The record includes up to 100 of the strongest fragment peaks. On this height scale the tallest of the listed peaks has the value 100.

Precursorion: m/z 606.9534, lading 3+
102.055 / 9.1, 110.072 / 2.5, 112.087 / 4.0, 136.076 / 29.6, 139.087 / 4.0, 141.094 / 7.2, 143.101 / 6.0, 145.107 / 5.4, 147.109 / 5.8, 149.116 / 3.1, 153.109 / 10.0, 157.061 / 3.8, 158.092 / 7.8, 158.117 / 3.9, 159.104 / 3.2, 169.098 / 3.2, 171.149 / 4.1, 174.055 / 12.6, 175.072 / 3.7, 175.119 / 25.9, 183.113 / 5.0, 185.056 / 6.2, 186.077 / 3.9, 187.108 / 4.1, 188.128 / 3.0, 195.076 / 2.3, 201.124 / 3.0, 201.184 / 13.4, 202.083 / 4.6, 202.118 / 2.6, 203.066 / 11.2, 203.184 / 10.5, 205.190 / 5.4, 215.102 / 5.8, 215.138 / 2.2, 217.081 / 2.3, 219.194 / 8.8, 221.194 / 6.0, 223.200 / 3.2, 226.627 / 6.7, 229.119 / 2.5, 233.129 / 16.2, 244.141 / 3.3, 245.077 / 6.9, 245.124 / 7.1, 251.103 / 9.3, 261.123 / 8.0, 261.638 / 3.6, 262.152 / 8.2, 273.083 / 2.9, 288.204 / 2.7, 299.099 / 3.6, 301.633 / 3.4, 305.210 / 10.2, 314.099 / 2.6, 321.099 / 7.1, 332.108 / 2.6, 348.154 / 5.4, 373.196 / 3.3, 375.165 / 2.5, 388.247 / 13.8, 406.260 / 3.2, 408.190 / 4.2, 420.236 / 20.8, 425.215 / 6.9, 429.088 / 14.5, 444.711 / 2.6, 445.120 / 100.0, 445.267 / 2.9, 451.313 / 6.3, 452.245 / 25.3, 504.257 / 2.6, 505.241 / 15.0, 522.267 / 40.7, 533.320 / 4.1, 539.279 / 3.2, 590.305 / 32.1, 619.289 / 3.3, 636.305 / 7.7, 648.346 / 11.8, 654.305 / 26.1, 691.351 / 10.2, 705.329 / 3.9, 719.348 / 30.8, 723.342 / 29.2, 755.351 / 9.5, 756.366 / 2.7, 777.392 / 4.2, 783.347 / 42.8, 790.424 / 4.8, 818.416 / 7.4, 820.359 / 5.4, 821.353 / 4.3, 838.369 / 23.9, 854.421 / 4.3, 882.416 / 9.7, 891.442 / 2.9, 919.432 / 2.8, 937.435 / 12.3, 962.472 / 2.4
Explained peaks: 175.119 -> y1 +R | 262.152 -> y2 +S | 425.215 -> y3 +Y | 522.267 -> y4 +P | 261.638 -> y4(2+) | 636.305 -> y5 +N | 723.342 -> y6 +S | 838.369 -> y7 +D | 937.435 -> y8 +V | 452.245 -> b1 +[iTRAQ8plex]-M[Oxidation] | 539.279 -> b2 +S | 654.305 -> b3 +D | 783.347 -> b4 +E | 882.416 -> b5 +V | 158.092 -> y1-NH3 | 244.141 -> y2-H2O | 245.124 -> y2-NH3 | 408.190 -> y3-NH3 | 504.257 -> y4-H2O | 505.241 -> y4-NH3 | 619.289 -> y5-NH3 | 705.329 -> y6-H2O | 820.359 -> y7-H2O | 821.353 -> y7-NH3 | 919.432 -> y8-H2O | 590.305 -> b3-CH4SO | 719.348 -> b4-CH4SO | 818.416 -> b5-CH4SO | 755.351 -> a4 | 854.421 -> a5 | 314.099 -> SDE-H2O internal | 332.108 -> SDE internal | 348.154 -> PYS internal | 375.165 -> NPY internal | 102.055 -> imm E | 112.087 -> imm R-NH3 | 136.076 -> imm Y | 305.210 -> whole tag | 756.366 -> a4 isotope
Top hit: [iTRAQ8plex]-M[Oxidation]SDEVVDSNPYSR
Match probability: 0.99
Not ruled out: none found
PTMs: an iTRAQ 8-plex tag on the N-terminus and oxidation on M1; Monoisotopic mass: 1817.8408 Da; Precursor mass error: -1.4 ppm; Bonds covered: 12 of 12; Protein match: Ubiquitin-like modifier-activating enzyme 5 (Uba5, Q5M7A4); Observed mass: 1817.838 Da; Order taken from the database: none

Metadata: Species of origin: Rattus rattus. The sample: material: INS-1E insulinoma cells; strain: INS-1E. Protease: trypsin. Instrument: LTQ Orbitrap Velos; fragmentation: HCD.